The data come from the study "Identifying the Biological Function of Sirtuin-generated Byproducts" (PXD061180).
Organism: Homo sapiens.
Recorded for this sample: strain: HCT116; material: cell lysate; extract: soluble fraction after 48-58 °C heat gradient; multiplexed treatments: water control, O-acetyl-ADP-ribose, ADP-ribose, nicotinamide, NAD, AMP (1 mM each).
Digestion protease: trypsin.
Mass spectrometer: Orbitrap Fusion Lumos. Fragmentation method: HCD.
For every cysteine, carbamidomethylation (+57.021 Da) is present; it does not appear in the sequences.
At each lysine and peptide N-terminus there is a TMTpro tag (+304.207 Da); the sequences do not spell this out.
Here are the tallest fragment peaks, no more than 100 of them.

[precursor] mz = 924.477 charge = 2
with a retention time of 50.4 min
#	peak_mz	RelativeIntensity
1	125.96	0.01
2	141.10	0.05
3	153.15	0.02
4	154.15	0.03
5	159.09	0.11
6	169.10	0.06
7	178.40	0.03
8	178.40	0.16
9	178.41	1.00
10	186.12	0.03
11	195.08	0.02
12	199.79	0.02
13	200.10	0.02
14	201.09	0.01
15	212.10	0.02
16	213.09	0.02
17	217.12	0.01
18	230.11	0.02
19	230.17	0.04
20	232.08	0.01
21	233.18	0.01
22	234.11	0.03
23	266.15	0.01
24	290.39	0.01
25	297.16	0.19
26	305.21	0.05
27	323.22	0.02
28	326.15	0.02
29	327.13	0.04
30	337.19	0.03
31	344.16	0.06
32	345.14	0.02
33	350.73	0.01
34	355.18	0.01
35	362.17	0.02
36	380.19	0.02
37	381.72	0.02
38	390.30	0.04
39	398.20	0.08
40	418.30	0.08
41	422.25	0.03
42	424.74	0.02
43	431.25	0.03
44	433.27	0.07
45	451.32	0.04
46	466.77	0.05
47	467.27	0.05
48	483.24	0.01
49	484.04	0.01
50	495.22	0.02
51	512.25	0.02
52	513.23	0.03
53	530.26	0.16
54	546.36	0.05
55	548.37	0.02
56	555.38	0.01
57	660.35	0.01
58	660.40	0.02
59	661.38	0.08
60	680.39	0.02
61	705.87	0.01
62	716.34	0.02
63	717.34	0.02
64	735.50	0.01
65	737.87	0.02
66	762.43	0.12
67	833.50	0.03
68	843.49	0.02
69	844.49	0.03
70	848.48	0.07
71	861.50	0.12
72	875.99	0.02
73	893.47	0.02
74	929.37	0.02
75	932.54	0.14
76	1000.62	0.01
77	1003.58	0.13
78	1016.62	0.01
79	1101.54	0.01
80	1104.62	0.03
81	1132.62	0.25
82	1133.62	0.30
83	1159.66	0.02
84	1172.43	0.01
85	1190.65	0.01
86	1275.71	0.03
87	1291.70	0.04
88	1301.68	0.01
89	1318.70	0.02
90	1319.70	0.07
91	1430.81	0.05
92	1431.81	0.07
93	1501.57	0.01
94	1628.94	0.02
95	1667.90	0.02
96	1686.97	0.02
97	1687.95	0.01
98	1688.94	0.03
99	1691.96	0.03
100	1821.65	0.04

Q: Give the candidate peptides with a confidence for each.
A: QIDTVAAEWPAQTN (confident)

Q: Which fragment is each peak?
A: y2 234.11 | y3 362.17 | y5 530.26 | y6 716.34 | b1 433.27 | b2 546.36 | b3 661.38 | b4 762.43 | b5 861.50 | b6 932.54 | b7 1003.58 | b8 1132.62 | b9 1318.70 | y3-H2O 344.16 | y3-NH3 345.14 | y5-H2O 512.25 | y5-NH3 513.23 | b5-H2O 843.49 | a5 833.50 | a8 1104.62 | internal PAQ 297.16 | internal WPA 355.18 | internal PAQT 398.20 | internal WPAQ 483.24 | imm(W) 159.09 | tag ion 305.21 | b8 iso1 1133.62

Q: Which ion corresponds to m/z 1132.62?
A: The peak at m/z 1132.62 comes from b8, that is, the first 8 residues (QIDTVAAE), charge 1+.

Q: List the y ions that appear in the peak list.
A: y2, y3, y5 and y6.